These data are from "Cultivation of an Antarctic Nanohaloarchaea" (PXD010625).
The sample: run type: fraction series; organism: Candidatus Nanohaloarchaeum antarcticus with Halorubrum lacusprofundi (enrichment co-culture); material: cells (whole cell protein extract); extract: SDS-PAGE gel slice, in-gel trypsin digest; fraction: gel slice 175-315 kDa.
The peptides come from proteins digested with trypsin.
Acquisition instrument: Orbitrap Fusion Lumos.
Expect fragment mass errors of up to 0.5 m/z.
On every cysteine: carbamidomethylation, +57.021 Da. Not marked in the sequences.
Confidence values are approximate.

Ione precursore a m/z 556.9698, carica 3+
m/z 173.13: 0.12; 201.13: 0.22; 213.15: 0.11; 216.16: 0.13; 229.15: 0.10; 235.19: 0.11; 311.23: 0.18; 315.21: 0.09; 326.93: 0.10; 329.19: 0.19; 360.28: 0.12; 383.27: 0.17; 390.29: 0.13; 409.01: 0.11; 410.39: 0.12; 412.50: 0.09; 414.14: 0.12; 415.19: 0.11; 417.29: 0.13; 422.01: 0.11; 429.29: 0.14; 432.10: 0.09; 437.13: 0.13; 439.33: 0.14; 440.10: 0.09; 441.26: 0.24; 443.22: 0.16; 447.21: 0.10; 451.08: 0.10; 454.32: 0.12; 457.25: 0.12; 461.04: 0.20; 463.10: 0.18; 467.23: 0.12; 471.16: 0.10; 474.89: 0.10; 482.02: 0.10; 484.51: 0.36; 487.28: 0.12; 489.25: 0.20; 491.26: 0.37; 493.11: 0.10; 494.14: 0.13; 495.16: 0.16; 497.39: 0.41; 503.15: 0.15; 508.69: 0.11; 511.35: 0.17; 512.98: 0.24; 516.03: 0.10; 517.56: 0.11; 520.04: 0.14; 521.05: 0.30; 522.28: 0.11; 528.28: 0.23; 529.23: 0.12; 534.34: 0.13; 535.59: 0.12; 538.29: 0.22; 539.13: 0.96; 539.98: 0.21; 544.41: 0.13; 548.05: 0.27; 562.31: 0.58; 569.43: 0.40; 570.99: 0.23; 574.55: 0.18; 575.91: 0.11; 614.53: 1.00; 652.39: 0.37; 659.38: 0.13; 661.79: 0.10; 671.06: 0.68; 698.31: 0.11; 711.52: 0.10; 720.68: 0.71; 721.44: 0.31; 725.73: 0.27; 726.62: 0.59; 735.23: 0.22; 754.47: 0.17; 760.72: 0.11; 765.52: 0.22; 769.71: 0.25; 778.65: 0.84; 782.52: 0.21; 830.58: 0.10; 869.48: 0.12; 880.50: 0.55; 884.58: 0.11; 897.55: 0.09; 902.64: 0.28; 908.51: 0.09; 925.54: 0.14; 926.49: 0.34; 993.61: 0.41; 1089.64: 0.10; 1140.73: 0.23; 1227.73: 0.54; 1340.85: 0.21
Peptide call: ISQLSFLDLYEKGR
Reliability: firm, 99%
Alternative assignments: nothing close
Mods: none
Molecular formula: C76H121N19O23
Theoretical neutral mass: 1667.8883 Da
Precursor mass error: -0.4 ppm
Backbone bonds with an ion: 11 of 13
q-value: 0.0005
Observed mass: 1667.888 Da
Order not fixed by the main ion series: K12-R14
Fragment assignments: 360.28 -> y3, 489.25 -> y4, 652.39 -> y5, 765.52 -> y6, 880.50 -> y7, 993.61 -> y8, 497.39 -> y8^2, 1140.73 -> y9, 570.99 -> y9^2, 1227.73 -> y10, 614.53 -> y10^2, 1340.85 -> y11, 671.06 -> y11^2, 735.23 -> y12^2, 778.65 -> y13^2, 201.13 -> b2, 329.19 -> b3, 311.23 -> b3-18, 511.35 -> b5-18, 659.38 -> b6-17, 173.13 -> a2